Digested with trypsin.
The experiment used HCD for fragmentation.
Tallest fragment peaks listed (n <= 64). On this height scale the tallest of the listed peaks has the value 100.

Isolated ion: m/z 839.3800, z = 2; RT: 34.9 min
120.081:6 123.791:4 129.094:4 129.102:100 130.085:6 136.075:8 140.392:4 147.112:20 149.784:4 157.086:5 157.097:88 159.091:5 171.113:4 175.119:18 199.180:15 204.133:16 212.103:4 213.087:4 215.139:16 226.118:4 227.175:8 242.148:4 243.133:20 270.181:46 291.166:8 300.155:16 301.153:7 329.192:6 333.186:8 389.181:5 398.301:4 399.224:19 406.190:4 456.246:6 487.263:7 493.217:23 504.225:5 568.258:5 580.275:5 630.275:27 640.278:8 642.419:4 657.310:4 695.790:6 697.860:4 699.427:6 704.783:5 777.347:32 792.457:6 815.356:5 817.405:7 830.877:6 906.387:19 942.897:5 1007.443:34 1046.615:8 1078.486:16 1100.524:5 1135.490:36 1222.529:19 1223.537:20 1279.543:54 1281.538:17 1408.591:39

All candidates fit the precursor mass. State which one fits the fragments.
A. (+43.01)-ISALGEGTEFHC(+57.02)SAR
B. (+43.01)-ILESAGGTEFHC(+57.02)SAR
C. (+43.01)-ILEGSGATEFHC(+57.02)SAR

C; (+43.01)-ILEGSGATEFHC(+57.02)SAR.

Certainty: 90%
Labelled peaks: 120.081 = F immonium, 129.102 = a1, 157.097 = b1, 175.119 = y1, 215.139 = int LE-CO, 243.133 = int LE, 270.181 = b2, 300.155 = int LEG, 333.186 = y3, 399.224 = b3, 456.246 = b4, 493.217 = y4, 504.225 = y8++, 568.258 = y10++, 630.275 = y5, 640.278 = y12++, 695.790 = y13-H2O++, 777.347 = y6, 830.877 = p-NH3++, 906.387 = y7, 1007.443 = y8, 1078.486 = y9, 1135.490 = y10, 1222.529 = y11, 1223.537 = y11 isotope, 1279.543 = y12, 1408.591 = y13